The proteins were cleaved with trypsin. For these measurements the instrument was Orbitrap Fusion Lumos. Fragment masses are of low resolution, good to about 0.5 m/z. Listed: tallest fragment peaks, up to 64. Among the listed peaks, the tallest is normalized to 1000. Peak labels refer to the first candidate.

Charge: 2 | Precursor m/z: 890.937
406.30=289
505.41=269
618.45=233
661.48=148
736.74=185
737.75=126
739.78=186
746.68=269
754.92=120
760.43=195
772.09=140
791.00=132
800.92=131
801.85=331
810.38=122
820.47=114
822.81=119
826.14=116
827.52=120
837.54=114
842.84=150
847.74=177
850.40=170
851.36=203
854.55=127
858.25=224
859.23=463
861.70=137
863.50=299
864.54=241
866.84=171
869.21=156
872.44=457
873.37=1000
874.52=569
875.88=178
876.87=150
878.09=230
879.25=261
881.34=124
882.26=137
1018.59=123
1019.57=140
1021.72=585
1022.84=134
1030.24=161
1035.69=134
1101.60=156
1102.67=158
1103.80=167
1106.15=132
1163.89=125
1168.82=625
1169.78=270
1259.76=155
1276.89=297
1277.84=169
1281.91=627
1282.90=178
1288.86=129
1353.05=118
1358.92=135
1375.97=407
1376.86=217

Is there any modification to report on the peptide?
Yes, specifically oxidation on M7.

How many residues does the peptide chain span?
It has 16 residues.

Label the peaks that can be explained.
y4	406.30
y5	505.41
y6	618.45
y7	746.68
y9	1021.72
y10	1168.82
y11	1281.91
y12	1353.05
b7	760.43
b9	1035.69
b11	1276.89
b12	1375.97
b9-NH3	1018.59
b11-NH3	1259.76
precursor-H2O++	882.26
y9 M+1	1022.84
y10 M+1	1169.78
b11 M+1	1277.84
y11 M+1	1282.90
b12 M+1	1376.86

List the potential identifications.
AENNALM[Oxidation]FQQIVSGSR
How sure: firm, 99%